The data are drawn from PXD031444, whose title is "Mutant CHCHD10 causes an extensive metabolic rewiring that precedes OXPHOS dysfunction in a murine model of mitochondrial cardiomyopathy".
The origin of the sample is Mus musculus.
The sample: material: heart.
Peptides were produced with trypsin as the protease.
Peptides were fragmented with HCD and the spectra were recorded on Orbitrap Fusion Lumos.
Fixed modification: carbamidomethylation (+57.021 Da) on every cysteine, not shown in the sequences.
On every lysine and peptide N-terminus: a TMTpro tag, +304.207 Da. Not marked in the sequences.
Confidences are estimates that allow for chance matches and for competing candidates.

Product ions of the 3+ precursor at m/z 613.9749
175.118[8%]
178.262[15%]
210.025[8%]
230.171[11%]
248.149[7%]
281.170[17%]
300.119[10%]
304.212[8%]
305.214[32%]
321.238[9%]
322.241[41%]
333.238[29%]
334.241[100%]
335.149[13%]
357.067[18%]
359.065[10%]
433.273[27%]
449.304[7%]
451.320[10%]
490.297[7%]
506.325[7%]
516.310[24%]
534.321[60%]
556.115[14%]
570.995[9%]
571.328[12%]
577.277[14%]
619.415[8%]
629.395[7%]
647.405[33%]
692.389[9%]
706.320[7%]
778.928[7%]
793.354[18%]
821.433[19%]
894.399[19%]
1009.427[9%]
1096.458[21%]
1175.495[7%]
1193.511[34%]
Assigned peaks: 175.12 [y1], 300.12 [int PSD], 305.21 [cleaved tag], 335.15 [y2], 433.27 [b1], 506.33 [a2], 516.31 [b2-H2O], 534.32 [b2], 577.28 [y4], 619.42 [a3], 629.40 [b3-H2O], 647.41 [b3], 706.32 [y5], 793.35 [y6], 894.40 [y7], 1009.43 [y8], 1096.46 [y9], 1175.50 [y10-H2O], 1193.51 [y10]
Sequence: QTLPSDTSELECR
Reliability: 0.99
Alternatives: none close
Modified residues: only the fixed ones
Error: +1.3 ppm
Intensity explained: 49%
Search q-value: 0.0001
Protein: Actin-binding protein WASF2 (Wasf2, Q8BH43)
Location: 16-28
Species: Mus musculus
Measured neutral mass: 1838.903 Da
Residues the ladder does not order: L10-E11